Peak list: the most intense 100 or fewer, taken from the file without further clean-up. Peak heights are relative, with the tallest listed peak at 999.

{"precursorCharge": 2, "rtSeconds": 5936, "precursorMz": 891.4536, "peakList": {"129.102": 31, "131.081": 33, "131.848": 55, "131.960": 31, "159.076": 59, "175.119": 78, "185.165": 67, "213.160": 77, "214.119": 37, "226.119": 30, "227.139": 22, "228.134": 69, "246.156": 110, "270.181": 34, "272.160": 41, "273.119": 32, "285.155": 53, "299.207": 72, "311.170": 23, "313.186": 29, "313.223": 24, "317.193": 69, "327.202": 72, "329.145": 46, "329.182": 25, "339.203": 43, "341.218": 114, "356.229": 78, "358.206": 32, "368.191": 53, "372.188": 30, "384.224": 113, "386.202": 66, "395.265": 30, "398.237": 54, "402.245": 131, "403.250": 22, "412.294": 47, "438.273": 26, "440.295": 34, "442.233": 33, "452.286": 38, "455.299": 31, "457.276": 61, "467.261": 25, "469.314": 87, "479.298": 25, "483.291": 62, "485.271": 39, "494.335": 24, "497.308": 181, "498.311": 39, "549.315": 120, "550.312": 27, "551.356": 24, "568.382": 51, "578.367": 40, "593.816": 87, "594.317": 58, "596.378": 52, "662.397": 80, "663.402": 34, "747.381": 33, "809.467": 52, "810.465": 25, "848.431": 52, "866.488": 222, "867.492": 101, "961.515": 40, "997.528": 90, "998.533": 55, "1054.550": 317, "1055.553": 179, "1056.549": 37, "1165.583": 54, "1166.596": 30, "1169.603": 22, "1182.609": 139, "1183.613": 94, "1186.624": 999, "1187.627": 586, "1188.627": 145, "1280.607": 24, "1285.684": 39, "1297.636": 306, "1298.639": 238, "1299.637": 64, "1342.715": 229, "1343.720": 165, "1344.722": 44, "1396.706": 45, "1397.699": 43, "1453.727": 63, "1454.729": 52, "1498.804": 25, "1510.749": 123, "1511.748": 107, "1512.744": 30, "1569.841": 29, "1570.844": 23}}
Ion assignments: 175.12 y1+, 246.16 y2+, 402.25 y4+, 549.32 y5+, 662.40 y6+, 809.47 y7+, 866.49 y8+, 997.53 y9+, 1054.55 y10+, 1182.61 y11+, 1297.64 y12+, 1396.71 y13+, 1453.73 y14+, 1510.75 y15+, 159.08 b2+, 272.16 b3+, 329.18 b4+, 386.20 b5+, 485.27 b6+, 1165.58 y11-NH3+, 1280.61 y12-NH3+, 311.17 b4-H2O+, 368.19 b5-H2O+, 467.26 b6-H2O+, 131.08 a2+, 358.21 a5+, 457.28 a6+, 214.12 internal-GGV, 228.13 internal-LGG, 327.20 internal-LGGV, 329.15 internal-GGVD, 403.25 y4+ iso1, 663.40 y6+ iso1, 810.47 y7+ iso1, 867.49 y8+ iso1, 998.53 y9+ iso1, 1055.55 y10+ iso1, 1056.55 y10+ iso2, 1166.60 y11-NH3+ iso1, 1183.61 y11+ iso1, 1298.64 y12+ iso1, 1299.64 y12+ iso2, 1397.70 y13+ iso1, 1454.73 y14+ iso1, 1511.75 y15+ iso1, 1512.74 y15+ iso2
Leading candidate: SALGGVDQGMGFLFGVAR 0.99
Chemical formula: C79H124N22O23S
Precursor mass error: -0.2 ppm
Cleavages seen: 15 of 17
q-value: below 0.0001
Neutral mass: 1780.893 Da
Probable co-eluting peptide: IVAGVGVPQLTAIMDAAR/2 at m/z 891.50, with 213.16 b2+, 317.19 y3+, 341.22 b4+, 497.31 b6+, 596.38 b7+, 747.38 y7+, 848.43 y8+, 961.52 y9+, 1186.62 y11+, 1342.72 y13+, 1498.80 y15+, 1569.84 y16+

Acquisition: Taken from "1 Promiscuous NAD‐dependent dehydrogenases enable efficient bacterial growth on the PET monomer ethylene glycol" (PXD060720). The sample comes from Paracoccus denitrificans SD1. Experimental condition: material: cells. Digest: trypsin. Fragmentation by HCD; spectra measured on Orbitrap Exploris 480.